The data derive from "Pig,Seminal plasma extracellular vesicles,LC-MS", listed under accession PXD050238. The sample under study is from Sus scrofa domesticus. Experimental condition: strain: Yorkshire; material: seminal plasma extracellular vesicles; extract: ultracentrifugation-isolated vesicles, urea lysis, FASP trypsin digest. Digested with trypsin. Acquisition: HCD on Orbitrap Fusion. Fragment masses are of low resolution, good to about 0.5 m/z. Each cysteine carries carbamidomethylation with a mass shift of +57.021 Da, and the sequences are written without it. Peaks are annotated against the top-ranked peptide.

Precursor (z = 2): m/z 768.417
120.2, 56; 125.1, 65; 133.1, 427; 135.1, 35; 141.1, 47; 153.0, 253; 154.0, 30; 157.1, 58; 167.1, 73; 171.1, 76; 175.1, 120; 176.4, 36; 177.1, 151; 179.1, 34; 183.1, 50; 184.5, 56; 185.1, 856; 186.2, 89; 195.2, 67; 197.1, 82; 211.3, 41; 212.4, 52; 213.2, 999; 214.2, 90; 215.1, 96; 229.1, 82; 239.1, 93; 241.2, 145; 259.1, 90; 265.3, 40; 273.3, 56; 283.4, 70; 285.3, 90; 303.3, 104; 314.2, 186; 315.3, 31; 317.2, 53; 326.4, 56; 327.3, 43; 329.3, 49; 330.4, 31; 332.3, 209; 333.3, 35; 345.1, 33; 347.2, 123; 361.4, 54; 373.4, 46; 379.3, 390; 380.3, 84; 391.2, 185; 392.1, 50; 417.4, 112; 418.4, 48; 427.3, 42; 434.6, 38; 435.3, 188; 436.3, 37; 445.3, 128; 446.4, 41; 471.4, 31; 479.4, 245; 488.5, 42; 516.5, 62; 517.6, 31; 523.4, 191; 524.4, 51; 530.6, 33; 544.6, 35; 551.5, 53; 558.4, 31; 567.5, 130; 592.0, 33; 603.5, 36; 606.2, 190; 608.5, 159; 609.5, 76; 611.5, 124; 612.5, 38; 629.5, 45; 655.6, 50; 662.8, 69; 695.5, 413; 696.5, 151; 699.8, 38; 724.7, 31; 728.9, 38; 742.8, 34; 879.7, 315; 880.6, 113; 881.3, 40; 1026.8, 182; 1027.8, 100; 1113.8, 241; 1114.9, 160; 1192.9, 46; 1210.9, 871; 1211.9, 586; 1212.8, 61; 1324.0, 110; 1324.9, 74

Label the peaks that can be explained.
175.1 y1 +R, 379.3 y3 +GF, 551.5 y5 +GD, 608.5 y6 +G, 695.5 y7 +S, 879.7 y9 +LA, 1026.8 y10 +F, 1113.8 y11 +S, 1210.9 y12 +P, 606.2 y12²⁺, 1324.0 y13 +L, 213.2 b2 +VI, 326.4 b3 +L, 361.4 y3-H2O, 1192.9 y12-H2O, 185.1 a2, 629.5 a6, 120.2 F immonium, 380.3 y3+i, 609.5 y6+i, 696.5 y7+i, 880.6 y9+i, 1027.8 y10+i, 1114.9 y11+i, 1211.9 y12+i, 1324.9 y13+i

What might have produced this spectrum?
1) VILPSFLASGGDGFR, probability 99%

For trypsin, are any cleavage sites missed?
None.

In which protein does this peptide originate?
5'-nucleotidase (NT5E, A0A8D0X3A8), residues 495 to 509 (not unique: other genes encoding it, 6).

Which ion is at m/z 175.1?
What appears at m/z 175.1 is y1, namely the last residue (R), charge 1+.